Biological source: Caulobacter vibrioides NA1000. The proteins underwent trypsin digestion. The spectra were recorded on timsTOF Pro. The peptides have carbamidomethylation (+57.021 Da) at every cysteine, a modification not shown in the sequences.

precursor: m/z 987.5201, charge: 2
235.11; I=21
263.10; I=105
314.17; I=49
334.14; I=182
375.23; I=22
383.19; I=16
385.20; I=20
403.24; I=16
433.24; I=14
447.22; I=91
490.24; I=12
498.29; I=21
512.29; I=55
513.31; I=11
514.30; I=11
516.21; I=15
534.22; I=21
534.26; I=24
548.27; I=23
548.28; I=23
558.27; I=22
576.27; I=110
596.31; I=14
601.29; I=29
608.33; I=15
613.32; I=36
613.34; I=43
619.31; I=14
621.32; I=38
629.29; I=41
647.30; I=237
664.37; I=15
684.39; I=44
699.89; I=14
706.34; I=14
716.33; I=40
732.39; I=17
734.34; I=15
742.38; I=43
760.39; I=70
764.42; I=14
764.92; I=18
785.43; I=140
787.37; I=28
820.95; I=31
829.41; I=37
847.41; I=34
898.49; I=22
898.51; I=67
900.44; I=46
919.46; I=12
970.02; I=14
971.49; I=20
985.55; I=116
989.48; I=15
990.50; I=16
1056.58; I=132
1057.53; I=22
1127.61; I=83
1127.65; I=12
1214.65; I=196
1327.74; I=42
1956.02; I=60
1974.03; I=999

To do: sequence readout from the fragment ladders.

The neutral mass calculated from the precursor m/z 987.5201 and charge 2+ is 1973.026 Da.

In the y series, reading runs from the C-terminus and begins at water plus a proton (19.018):
y? 375.23: +356.21 = an unassigned stretch
y? 512.29: +137.06 = H
y? 613.34: +101.05 = T
y? 684.39: +71.05 = A
y? 785.43: +101.04 = T
y? 898.51: +113.08 = L/I
y? 985.55: +87.04 = S
y? 1056.58: +71.03 = A
y? 1127.61: +71.03 = A
y? 1214.65: +87.04 = S
y? 1327.74: +113.09 = L/I
Last y ion to whole peptide (MH+): 646.29 = an unassigned stretch

The b ions, taken from the N-terminus, build up from a proton (1.007):
b2 263.10: +262.09 = possibly D + F, or M + M (order not shown)
b3 334.14: +71.04 = A
b4 447.22: +113.08 = L/I
b5 576.27: +129.05 = E
b6 647.30: +71.03 = A
b7 760.39: +113.09 = L/I
b8 847.41: +87.02 = S
b10 989.48: +142.07 = maybe A + A

Sequence with mass gaps: (262.09 Da)ALEALSAASLTATH(356.21 Da). L stands for leucine or isoleucine, which have the same mass.

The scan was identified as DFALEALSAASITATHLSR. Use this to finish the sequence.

The gap of 262.09 is DF, calculated 262.095.
The gap of 356.21 is LSR, calculated 356.217.
Whole peptide: calculated 1973.022 Da, measured 1973.026.

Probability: 99%
Fragment ions:
375.23  y3
512.29  y4
613.34  y5
684.39  y6
785.43  y7
898.51  y8
985.55  y9
1056.58  y10
1127.61  y11
1214.65  y12
1327.74  y13
664.37  y13++
699.89  y14++
764.42  y15++
820.95  y16++
263.10  b2
334.14  b3
447.22  b4
576.27  b5
647.30  b6
760.39  b7
847.41  b8
989.48  b10
900.44  b18++
596.31  y5-NH3
558.27  b5-H2O
629.29  b6-H2O
742.38  b7-H2O
829.41  b8-H2O
971.49  b10-H2O
235.11  a2
619.31  a6
732.39  a7
1974.03  prec
314.17  int ALE
764.92  y15++ iso1